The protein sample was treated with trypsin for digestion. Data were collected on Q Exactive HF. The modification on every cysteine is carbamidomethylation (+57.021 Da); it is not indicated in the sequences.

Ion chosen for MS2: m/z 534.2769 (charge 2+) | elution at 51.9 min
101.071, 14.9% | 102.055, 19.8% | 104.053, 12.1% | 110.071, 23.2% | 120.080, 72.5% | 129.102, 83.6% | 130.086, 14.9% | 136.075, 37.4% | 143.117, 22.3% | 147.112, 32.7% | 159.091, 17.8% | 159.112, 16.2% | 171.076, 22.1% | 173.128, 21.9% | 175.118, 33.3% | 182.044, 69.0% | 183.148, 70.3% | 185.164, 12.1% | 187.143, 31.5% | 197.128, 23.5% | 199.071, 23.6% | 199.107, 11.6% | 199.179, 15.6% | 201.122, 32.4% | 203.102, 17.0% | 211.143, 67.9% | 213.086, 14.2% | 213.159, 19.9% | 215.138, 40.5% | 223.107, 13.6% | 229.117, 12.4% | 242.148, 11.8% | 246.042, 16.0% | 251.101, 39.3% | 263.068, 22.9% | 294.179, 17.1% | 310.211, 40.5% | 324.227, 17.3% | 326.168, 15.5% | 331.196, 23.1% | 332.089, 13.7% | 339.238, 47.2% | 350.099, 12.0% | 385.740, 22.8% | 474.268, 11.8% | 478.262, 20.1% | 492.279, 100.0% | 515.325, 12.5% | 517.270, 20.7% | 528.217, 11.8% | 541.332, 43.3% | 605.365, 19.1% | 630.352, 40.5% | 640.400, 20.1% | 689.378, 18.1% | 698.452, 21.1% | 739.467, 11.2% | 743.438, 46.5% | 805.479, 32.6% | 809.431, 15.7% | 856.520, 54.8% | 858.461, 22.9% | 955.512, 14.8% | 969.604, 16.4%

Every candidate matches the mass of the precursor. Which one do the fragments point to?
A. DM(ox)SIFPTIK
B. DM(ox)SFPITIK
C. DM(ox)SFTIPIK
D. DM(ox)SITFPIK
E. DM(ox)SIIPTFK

E

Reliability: high
Peak assignments: 147.112 [y_1], 294.179 [y_2], 492.279 [y_4], 605.365 [y_5], 805.479 [y_7], 263.068 [b_2], 350.099 [b_3], 129.102 [y_1-H2O], 130.086 [y_1-NH3], 474.268 [y_4-H2O], 199.071 [b_2-CH4SO], 332.089 [b_3-H2O], 324.227 [int. IIP], 104.053 [imm. M], 120.080 [imm. F]